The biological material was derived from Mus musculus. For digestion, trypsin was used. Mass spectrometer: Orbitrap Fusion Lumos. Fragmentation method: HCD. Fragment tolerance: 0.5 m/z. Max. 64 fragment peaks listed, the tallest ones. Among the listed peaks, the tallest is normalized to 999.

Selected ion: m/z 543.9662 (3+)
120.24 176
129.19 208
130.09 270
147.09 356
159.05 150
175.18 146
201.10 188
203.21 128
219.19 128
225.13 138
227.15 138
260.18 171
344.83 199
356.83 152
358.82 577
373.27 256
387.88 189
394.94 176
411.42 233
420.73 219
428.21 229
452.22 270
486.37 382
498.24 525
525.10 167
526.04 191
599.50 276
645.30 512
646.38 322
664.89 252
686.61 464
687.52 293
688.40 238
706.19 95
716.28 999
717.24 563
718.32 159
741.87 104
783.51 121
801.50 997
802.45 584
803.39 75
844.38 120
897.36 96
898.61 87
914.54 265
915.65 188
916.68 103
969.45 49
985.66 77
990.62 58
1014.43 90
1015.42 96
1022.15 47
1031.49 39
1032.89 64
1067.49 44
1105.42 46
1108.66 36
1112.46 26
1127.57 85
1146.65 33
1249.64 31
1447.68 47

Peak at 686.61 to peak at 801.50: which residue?
The difference is 114.89, which corresponds to aspartate (D), residue mass 115.03.

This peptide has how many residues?
The peptide is 15 residues long.

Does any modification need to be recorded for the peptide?
No, none to report.

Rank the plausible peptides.
SHSGEFALDSILLLK 99%

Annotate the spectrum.
  147.09 y1 +K
  260.18 y2 +L
  373.27 y3 +L
  486.37 y4 +L
  599.50 y5 +I
  686.61 y6 +S
  801.50 y7 +D
  914.54 y8 +L
  985.66 y9 +A
  225.13 b2 +SH
  498.24 b5 +SGE
  645.30 b6 +F
  716.28 b7 +A
  358.82 b7^2
  1031.49 b10 +LDS
  129.19 y1-18
  130.09 y1-17
  783.51 y7-18
  717.24 b7 iso1
  802.45 y7 iso1
  915.65 y8 iso1

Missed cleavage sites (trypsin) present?
No missed sites.

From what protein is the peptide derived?
Leucine-rich repeat-containing protein 61 (Lrrc61, Q8R2R5), residues 23 to 37.

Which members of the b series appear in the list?
b2, b5, b6, b7 and b10.

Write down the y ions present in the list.
y1, y2, y3, y4, y5, y6, y7, y8 and y9.